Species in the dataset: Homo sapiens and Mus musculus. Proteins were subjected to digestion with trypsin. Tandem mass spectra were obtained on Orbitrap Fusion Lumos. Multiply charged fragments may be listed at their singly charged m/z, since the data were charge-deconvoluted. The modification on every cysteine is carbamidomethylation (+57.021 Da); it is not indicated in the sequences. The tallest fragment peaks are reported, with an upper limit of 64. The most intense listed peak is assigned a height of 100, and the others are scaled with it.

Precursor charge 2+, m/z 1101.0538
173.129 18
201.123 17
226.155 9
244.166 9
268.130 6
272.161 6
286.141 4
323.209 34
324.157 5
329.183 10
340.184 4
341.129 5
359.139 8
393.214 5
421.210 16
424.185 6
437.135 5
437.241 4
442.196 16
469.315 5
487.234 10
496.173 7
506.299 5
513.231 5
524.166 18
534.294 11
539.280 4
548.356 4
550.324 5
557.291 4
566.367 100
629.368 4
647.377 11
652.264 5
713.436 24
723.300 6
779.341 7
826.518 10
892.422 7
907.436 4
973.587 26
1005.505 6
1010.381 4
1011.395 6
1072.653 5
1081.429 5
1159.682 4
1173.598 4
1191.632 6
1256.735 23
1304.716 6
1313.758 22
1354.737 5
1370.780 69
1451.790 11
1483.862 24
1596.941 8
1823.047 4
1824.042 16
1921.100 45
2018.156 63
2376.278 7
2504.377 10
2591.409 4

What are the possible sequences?
CPAPEFEGGPSVFLFPPKPK [99%]

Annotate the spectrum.
226.155 → y2-H2O
244.166 → y2
323.209 → internal PPK
469.315 → y4
566.367 → y5
713.436 → y6
826.518 → y7
973.587 → y8
1072.653 → y9
1159.682 → y10
1256.735 → y11
1313.758 → y12
1370.780 → y13

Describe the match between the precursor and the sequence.
The m/z calculates to 1101.0586, so the error is -4.4 ppm.

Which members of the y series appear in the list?
y2, y4, y5, y6, y7, y8, y9, y10, y11, y12 and y13.